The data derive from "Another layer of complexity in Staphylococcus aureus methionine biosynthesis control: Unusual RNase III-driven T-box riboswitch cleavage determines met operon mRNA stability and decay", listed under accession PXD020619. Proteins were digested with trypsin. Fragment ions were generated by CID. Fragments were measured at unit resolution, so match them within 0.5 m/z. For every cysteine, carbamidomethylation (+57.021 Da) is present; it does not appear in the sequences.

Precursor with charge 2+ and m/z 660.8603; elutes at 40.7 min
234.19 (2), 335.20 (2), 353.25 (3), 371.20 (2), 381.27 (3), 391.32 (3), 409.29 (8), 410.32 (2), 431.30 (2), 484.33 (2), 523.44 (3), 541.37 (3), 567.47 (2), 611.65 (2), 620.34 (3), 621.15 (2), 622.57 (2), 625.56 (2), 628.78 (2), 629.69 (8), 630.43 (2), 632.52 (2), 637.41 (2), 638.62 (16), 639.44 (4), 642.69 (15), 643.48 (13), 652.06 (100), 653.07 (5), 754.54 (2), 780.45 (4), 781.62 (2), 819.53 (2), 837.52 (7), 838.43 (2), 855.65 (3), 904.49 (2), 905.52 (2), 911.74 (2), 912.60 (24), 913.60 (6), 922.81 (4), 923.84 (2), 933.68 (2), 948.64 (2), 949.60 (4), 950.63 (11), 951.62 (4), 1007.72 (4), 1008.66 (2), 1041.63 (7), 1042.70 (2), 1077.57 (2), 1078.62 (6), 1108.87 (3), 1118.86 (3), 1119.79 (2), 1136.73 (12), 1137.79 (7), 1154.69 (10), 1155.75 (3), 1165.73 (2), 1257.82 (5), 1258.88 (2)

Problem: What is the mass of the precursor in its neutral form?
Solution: That works out to 1319.706 Da: (m/z − 1.00728) × 2.

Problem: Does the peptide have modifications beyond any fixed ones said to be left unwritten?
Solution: Yes. What should be reported: a heavy SILAC label on R1 and a heavy SILAC label on R12.

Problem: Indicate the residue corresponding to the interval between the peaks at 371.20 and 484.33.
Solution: Spacing 113.13 -> leucine or isoleucine (L/I), residue mass 113.08.

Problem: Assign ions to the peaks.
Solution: 353.25: y3-H2O, 371.20: y3, 381.27: a3, 391.32: b3-H2O, 409.29: b3, 410.32: b3 M+1, 484.33: y4, 523.44: y5-H2O, 541.37: y5, 637.41: y6-H2O, 652.06: parent-H2O^2, 754.54: y7, 780.45: b7, 781.62: b7 M+1, 819.53: b8-H2O, 855.65: y8, 912.60: y9, 913.60: y9 M+1, 933.68: b9-NH3, 950.63: b9, 951.62: b9 M+1, 1007.72: b10, 1008.66: b10 M+1, 1041.63: y10, 1042.70: y10 M+1, 1136.73: b11, 1137.79: b11 M+1, 1154.69: y11, 1155.75: y11 M+1

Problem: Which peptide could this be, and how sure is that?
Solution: R[Label:13C(6)15N(4)]IEGTVNGIGER[Label:13C(6)15N(4)] - near certain

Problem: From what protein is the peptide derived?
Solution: 2-isopropylmalate synthase (leuA, A6QIQ3), residues 224 to 235.

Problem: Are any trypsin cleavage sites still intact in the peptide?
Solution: Zero missed sites.

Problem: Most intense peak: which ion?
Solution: m/z 652.06 is parent-H2O^2: the whole peptide after loss of water.

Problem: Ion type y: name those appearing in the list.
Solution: y3, y4, y5, y7, y8, y9, y10 and y11.